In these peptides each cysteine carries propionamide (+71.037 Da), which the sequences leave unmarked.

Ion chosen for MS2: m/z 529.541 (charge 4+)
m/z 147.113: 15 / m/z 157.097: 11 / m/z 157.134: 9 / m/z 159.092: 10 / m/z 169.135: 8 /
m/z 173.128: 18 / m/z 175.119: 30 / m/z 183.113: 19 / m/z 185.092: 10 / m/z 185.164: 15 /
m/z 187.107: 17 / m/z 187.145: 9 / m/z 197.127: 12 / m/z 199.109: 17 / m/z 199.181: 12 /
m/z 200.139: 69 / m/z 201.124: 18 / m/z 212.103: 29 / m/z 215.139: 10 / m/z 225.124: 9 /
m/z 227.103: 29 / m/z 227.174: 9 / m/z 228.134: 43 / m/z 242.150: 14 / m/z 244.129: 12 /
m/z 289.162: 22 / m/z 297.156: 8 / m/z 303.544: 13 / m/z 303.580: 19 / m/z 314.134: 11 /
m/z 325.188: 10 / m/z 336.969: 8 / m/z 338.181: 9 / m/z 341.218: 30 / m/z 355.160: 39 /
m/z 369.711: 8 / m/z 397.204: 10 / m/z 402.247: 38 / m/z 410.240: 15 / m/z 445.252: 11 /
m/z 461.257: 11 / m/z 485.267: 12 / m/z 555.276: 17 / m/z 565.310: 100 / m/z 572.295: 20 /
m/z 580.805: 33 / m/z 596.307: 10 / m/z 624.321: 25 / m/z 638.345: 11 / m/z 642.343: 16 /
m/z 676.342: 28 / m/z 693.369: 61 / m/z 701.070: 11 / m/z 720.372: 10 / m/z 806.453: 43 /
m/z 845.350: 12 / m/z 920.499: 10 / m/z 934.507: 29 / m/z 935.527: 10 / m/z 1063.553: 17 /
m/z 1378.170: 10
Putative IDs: {"NLIDVSLLSPEQLQYLNR": 0.99}
Cleavages seen: 13 of 17
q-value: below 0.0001
From protein: Xaa-Pro aminopeptidase 2 (XPNPEP2, E1B735)
Location: 598-615
Precursor neutral mass: 2114.135 Da
Marked peaks: 175.119 y1, 289.162 y2, 402.247 y3, 565.310 y4, 693.369 y5, 806.453 y6, 934.507 y7, 1063.553 y8, 580.805 y9 2+, 624.321 y10 2+, 228.134 b2, 341.218 b3, 642.343 b6, 676.342 y5-NH3, 572.295 y9-NH3 2+, 200.139 a2, 157.097 int(SP-CO), 173.128 int(SL-CO), 183.113 int(SL-H2O), 185.092 int(SP), 187.107 int(VS), 199.109 int(PE-CO), 199.181 int(LI-CO), 201.124 int(SL), 227.103 int(PE), 227.174 int(LI), 242.150 int(QL), 314.134 int(SPE), 355.160 int(PEQ), 596.307 int(PEQLQ)

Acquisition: Organism(s): Bos taurus. Sample conditions: strain: German Holstein; material: kidney cortex and medulla; medium: total mixed ration, 15% crude protein. Protein cleavage by trypsin. Acquired on Q Exactive HF.